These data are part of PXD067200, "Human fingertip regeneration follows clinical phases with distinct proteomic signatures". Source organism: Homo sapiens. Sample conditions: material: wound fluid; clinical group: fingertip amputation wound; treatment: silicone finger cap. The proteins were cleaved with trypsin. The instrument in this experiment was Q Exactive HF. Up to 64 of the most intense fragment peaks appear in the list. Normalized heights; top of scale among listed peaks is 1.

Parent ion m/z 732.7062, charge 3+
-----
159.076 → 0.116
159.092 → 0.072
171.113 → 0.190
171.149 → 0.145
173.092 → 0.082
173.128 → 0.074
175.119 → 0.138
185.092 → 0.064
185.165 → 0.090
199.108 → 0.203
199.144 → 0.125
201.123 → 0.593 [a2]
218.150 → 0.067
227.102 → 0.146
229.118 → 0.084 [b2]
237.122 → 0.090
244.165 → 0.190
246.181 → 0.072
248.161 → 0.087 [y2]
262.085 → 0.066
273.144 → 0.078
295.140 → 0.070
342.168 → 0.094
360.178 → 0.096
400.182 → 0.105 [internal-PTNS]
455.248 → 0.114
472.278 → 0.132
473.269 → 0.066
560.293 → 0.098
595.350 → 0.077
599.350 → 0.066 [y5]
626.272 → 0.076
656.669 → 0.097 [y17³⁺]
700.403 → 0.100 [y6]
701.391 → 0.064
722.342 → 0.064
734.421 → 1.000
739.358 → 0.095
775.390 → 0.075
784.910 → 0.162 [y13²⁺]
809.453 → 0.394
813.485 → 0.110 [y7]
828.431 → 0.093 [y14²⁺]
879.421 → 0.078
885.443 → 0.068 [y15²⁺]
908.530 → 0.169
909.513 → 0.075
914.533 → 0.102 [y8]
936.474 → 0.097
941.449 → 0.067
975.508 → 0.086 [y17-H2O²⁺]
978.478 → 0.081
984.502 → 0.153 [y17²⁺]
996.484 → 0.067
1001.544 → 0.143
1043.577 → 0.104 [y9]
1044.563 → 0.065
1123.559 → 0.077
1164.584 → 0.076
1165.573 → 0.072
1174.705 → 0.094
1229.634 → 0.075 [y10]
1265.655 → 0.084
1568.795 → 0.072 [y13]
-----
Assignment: DIPTNSPELE[Carbamidomethyl]ETLTHTITK
Confidence: 0.80
Other contenders: DIPTNSPE[Carbamidomethyl]LEETLTHTITK (prob. 0.05)
From protein: Kininogen-1 (KNG1, P01042)
Organism: Homo sapiens
Precursor neutral mass: 2195.097 Da